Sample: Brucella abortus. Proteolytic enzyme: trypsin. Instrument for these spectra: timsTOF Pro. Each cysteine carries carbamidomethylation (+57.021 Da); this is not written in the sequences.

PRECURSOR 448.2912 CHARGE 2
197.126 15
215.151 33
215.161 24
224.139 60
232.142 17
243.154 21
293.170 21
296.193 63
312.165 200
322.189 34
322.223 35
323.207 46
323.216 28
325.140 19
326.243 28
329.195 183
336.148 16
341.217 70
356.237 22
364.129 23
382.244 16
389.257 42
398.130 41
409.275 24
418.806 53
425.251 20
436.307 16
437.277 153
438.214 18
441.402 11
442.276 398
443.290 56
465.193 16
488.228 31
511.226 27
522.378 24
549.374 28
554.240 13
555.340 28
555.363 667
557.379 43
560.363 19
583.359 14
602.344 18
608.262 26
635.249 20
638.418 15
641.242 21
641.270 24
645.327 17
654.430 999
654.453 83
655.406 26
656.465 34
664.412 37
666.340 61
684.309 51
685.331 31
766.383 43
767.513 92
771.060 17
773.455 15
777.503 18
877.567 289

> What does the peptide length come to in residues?
8 residues.

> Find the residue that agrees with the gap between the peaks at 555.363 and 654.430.
Here the gap is 99.067, a match for valine (V) with its residue mass of 99.068.

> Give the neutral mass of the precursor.
Take the m/z, subtract 1.00728, multiply what remains by 2, and you get 894.568 Da.

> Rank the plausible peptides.
QIVLLPGR
Confidence: 0.99

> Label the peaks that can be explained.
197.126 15 [unassigned]
215.151 33 [unassigned]
215.161 24 [unassigned]
224.139 60 [b2-H2O]
232.142 17 [y2]
243.154 21 [unassigned]
293.170 21 [unassigned]
296.193 63 [unassigned]
312.165 200 [y3-NH3]
322.189 34 [unassigned]
322.223 35 [unassigned]
323.207 46 [b3-H2O]
323.216 28 [unassigned]
325.140 19 [unassigned]
326.243 28 [int(IVL)]
329.195 183 [y3]
336.148 16 [unassigned]
341.217 70 [b3]
356.237 22 [unassigned]
364.129 23 [unassigned]
382.244 16 [unassigned]
389.257 42 [unassigned]
398.130 41 [unassigned]
409.275 24 [unassigned]
418.806 53 [unassigned]
425.251 20 [y4-NH3]
436.307 16 [unassigned]
437.277 153 [b4-NH3]
438.214 18 [unassigned]
441.402 11 [unassigned]
442.276 398 [y4]
443.290 56 [unassigned]
465.193 16 [unassigned]
488.228 31 [unassigned]
511.226 27 [unassigned]
522.378 24 [unassigned]
549.374 28 [b5-H2O]
554.240 13 [unassigned]
555.340 28 [unassigned]
555.363 667 [y5]
557.379 43 [unassigned]
560.363 19 [unassigned]
583.359 14 [unassigned]
602.344 18 [unassigned]
608.262 26 [unassigned]
635.249 20 [unassigned]
638.418 15 [unassigned]
641.242 21 [unassigned]
641.270 24 [unassigned]
645.327 17 [unassigned]
654.430 999 [y6]
654.453 83 [unassigned]
655.406 26 [unassigned]
656.465 34 [unassigned]
664.412 37 [unassigned]
666.340 61 [unassigned]
684.309 51 [unassigned]
685.331 31 [unassigned]
766.383 43 [unassigned]
767.513 92 [y7]
771.060 17 [unassigned]
773.455 15 [unassigned]
777.503 18 [unassigned]
877.567 289 [unassigned]